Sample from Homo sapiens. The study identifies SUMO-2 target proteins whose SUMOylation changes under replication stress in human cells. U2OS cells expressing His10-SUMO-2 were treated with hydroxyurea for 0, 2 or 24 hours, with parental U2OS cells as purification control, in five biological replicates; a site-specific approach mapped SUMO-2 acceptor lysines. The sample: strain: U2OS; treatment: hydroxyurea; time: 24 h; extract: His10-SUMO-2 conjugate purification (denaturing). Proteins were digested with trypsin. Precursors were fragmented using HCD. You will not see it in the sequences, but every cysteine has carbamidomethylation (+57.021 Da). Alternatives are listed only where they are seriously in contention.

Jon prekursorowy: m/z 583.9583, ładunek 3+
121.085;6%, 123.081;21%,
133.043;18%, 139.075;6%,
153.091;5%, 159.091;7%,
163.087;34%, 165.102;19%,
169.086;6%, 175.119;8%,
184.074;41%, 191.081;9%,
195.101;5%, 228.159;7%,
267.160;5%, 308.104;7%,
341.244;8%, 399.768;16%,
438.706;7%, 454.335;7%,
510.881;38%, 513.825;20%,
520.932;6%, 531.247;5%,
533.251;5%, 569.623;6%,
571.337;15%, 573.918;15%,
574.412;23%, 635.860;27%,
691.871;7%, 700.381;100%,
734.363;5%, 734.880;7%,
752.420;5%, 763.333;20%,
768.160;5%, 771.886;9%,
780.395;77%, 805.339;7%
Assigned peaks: y_11++ 700.381 | y_12++ 780.395 | a_1 163.087 | y_10++ 635.860 | y_8++ 513.825 | immonium C(cam) 133.043 | y_6++ 399.768 | y_9++ 571.337 | b_1 191.081 | y_12-NH3++ 771.886 | y_1 175.119 | y_11-NH3++ 691.871
Peptide candidates:
1. [+43.0058]-FCEEDIDQILLRR, 99%
Molecular formula: C74H120N22O25S; Monoisotopic mass: 1748.8516 Da; Matched intensity: 53%; Bond coverage: 7 of 12; Order not fixed by the main ion series: I6-D7, Q8-R12